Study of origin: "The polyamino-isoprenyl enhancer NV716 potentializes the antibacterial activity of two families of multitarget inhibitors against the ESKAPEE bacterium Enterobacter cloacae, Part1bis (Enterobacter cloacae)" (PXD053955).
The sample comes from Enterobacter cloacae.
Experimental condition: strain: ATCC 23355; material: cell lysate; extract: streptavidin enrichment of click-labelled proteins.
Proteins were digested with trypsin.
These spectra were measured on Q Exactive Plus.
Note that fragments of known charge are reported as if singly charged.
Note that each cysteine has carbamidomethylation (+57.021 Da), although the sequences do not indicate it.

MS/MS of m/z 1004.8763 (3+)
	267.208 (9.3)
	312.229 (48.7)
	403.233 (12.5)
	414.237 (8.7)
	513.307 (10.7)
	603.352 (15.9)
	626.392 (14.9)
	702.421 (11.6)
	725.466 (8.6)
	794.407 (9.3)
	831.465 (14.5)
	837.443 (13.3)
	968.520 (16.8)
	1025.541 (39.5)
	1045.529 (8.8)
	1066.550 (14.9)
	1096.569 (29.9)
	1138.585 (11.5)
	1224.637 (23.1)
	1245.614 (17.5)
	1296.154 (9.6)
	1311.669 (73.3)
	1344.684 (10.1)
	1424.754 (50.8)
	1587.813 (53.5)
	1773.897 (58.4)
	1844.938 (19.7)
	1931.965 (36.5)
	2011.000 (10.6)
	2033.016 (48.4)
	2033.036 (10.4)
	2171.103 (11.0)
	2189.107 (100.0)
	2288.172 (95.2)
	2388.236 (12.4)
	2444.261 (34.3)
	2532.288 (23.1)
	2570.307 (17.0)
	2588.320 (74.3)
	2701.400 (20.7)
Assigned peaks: y20 (2189.11); y21 (2288.17); y25 (2588.32); y12 (1311.67); y15 (1773.90); y14 (1587.81); y13 (1424.75); b3 (312.23); y18 (2033.02); y9 (1025.54); y17 (1931.97); y23 (2444.26); y10 (1096.57); y11 (1224.64); y26 (2701.40); y16 (1844.94); y25-H2O (2570.31); y8 (968.52); y5 (603.35); y19 2+ (1066.55); b7 (626.39); y7 (831.47); y3 (403.23); y6 (702.42); y20-H2O (2171.10); y14 2+ (794.41); b8 (725.47)
Best match: VVILGSGVVGVTSAWYLSQAGHEVTVIDR
Assignment confidence: secure
Other contenders: -
Molecular formula: C136H218N36O41
Calculated mass: 3011.6080 Da
Precursor mass error: -0.3 ppm
Explained intensity: 86%
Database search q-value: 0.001
Species: Enterobacter cloacae
Order taken from the database: V1-I3, G5-S6, T25-V26, I27-R29